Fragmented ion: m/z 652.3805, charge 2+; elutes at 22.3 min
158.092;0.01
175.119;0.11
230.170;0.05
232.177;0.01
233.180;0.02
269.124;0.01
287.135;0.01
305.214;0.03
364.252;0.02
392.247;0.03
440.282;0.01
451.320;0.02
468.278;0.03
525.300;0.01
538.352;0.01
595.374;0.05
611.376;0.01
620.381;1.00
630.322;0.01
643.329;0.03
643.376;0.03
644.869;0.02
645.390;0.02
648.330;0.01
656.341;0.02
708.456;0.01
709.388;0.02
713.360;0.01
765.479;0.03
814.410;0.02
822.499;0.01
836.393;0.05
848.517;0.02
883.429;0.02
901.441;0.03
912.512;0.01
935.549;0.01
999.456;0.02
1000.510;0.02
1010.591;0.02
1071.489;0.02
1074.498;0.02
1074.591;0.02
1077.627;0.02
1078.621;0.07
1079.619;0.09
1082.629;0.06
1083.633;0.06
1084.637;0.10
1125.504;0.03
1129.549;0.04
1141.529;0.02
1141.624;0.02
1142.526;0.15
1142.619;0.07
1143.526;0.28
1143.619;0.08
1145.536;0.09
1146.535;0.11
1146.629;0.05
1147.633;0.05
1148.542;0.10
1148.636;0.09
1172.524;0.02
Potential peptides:
1. (tmtpro)-SM(ox)GLGSK(tmtpro) [90%]
Elemental formula: C43[13C]14H100N10[15N]4O17S
Bond coverage: 6 of 6
Residues whose order the peaks leave open: none
Peak labels: 305.21 cleaved tag, 364.25 a1, 392.25 b1, 451.32 y1, 538.35 y2, 595.37 y3, 620.38 precursor-64^2+, 643.38 precursor-18^2+, 645.39 b4-64, 708.46 y4, 709.39 b4, 765.48 y5, 848.52 y6-64, 912.51 y6

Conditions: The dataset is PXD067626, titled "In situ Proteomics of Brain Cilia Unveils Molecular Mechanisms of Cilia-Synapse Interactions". The sample analysed here came from Mus musculus. Sample conditions: extract: streptavidin-enriched biotinylated proteins; fraction: fraction 9. Cleaved with trypsin. Frag. method: HCD.